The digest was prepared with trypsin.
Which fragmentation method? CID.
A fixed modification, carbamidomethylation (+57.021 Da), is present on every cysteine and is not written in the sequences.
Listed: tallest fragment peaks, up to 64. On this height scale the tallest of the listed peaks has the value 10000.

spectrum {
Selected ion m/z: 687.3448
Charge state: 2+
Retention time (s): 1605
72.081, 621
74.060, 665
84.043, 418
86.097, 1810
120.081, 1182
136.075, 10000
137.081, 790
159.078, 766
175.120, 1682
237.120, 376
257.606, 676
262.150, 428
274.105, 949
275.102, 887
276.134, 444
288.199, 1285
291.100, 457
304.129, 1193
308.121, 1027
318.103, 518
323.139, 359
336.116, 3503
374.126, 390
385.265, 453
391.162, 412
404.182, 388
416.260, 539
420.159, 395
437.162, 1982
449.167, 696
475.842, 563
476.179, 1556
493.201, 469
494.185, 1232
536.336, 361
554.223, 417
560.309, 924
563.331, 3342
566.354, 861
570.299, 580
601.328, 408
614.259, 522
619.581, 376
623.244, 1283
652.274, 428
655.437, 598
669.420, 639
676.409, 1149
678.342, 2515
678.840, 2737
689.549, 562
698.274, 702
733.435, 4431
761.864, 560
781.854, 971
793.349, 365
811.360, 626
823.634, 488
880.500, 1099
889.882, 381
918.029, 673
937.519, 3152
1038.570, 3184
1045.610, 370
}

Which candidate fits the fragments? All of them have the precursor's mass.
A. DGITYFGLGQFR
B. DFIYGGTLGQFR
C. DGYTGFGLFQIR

C, peptide DGYTGFGLFQIR. The number of matched b and y ions is 2 for A, 1 for B and 15 for C.

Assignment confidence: 0.99
Assignments:
74.060,imm T
84.043,imm Q-NH3
86.097,imm L/I
120.081,imm F
136.075,imm Y
137.081,imm Y iso1
159.078,int. TG
175.120,y1
276.134,int. FQ
288.199,y2
308.121,a3
318.103,b3-H2O
336.116,b3
416.260,y3
437.162,b4
476.179,b5-H2O
494.185,b5
563.331,y4
601.328,y10^2
623.244,b6-H2O
676.409,y5
678.342,prec-H2O^2
678.840,prec-NH3^2
698.274,b7
733.435,y6
793.349,b8-H2O
811.360,b8
880.500,y7
937.519,y8
1038.570,y9